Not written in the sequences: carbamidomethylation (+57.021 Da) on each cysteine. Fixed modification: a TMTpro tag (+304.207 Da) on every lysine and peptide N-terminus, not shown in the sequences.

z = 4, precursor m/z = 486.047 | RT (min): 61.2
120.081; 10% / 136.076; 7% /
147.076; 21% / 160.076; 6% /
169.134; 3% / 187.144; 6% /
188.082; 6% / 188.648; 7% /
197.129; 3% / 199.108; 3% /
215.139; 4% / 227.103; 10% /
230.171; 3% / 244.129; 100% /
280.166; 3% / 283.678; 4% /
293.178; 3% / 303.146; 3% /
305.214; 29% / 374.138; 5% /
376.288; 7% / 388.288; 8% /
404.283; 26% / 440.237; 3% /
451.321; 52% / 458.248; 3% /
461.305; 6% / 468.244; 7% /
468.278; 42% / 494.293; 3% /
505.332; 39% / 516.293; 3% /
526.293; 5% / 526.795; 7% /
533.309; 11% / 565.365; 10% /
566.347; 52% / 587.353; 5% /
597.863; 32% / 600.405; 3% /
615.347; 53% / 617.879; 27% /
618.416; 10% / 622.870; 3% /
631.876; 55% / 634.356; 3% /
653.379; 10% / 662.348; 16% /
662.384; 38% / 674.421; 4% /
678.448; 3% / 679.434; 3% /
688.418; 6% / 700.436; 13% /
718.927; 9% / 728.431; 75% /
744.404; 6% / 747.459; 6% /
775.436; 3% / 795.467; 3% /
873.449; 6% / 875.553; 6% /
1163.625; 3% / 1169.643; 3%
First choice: VTLEYRPVIDK
Probability correct: 0.99
Mods: only the fixed ones; Formula: C77[13C]14H151N17[15N]4O24; Monoisotopic mass: 1940.1592 Da; Cleavages seen: 8 of 10; Protein match: Succinate dehydrogenase [ubiquinone] flavoprotein subunit, mitochondrial (Sdha, Q8K2B3); Position in protein: 637-647; Precursor neutral mass: 1940.159 Da
Ions assigned:
y1: 451.321
y2: 566.347
y2^2+: 283.678
y3: 679.434
y5: 875.553
y7^2+: 597.863
y8^2+: 662.384
y9^2+: 718.927
b1: 404.283
b2: 505.332
b3: 618.416
b4: 747.459
b8^2+: 631.876
b9^2+: 688.418
y8-H2O^2+: 653.379
b3-H2O: 600.405
b8-H2O^2+: 622.870
a1: 376.288
internal-YRPV: 516.293
immonium Y: 136.076
tag ion: 305.214

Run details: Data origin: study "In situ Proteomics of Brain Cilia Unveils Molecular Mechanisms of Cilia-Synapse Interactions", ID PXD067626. In terms of species, the sample is from Mus musculus. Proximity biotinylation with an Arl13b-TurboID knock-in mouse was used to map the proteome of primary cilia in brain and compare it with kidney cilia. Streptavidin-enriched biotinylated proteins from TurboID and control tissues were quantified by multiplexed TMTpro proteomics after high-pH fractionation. Conditions of this sample: extract: streptavidin-enriched biotinylated proteins; fraction: fraction 7. Proteolytic enzyme: trypsin. Peptides were fragmented with HCD.